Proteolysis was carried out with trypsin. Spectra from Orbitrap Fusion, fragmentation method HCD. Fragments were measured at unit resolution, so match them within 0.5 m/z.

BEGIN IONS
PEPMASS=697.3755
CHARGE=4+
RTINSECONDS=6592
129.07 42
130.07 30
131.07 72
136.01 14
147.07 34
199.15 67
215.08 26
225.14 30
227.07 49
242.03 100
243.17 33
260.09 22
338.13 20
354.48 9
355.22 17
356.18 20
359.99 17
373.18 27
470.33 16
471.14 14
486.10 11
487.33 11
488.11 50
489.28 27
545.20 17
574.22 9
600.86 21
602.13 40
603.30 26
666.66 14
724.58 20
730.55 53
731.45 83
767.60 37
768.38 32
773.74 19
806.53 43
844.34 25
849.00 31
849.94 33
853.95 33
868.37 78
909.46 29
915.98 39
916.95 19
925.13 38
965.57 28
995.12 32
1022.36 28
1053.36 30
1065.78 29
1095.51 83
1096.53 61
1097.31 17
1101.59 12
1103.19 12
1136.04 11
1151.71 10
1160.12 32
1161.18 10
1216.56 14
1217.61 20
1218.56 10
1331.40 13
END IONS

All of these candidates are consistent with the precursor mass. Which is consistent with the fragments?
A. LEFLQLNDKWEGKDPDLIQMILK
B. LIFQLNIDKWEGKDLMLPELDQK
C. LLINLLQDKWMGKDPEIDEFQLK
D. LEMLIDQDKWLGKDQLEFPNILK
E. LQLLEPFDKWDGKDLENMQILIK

Answer: E

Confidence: 0.99
Annotated peaks:
- y1-H2O, 129.07
- y1, 147.07
- b2-NH3, 225.14
- b2, 242.03
- y2, 260.09
- b3-NH3, 338.13
- b3, 355.22
- y3-NH3, 356.18
- y3, 373.18
- y19^3, 773.74
- y15^2, 915.98
- y18^2, 1095.51
- y9, 1101.59
- y19^2, 1160.12
- y10 or y20^2, 1216.56